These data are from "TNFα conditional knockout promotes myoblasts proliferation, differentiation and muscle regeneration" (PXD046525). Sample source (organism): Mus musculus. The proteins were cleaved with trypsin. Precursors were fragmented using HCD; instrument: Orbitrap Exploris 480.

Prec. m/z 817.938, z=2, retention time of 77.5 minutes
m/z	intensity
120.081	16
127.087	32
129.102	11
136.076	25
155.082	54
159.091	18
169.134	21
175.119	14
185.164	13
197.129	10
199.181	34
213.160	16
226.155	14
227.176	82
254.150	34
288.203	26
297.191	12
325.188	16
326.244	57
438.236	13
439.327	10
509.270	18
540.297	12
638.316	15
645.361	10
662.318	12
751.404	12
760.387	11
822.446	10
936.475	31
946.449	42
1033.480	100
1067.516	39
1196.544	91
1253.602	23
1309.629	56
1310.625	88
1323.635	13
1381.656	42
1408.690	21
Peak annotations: {"136.076": "imm(Y)", "175.119": "y1", "185.164": "int LV-CO", "199.181": "a2", "213.160": "int LV", "227.176": "b2", "288.203": "y2", "326.244": "b3", "439.327": "b4", "645.361": "y5", "760.387": "y6", "946.449": "y8", "1033.480": "y9", "1196.544": "y10", "1309.629": "y11", "1310.625": "y11 13C", "1408.690": "y12"}
Likeliest peptide: LLVLYSGEDDELLR (prob. 0.99)
Theoretical neutral mass: 1633.8563 Da
Matched intensity: 59%
Bonds covered: 9 of 13
Source protein: Protein unc-45 homolog A (Unc45a, Q99KD5)
Neutral mass: 1633.861 Da
Order not fixed by the main ion series: G7-E8, D10-L12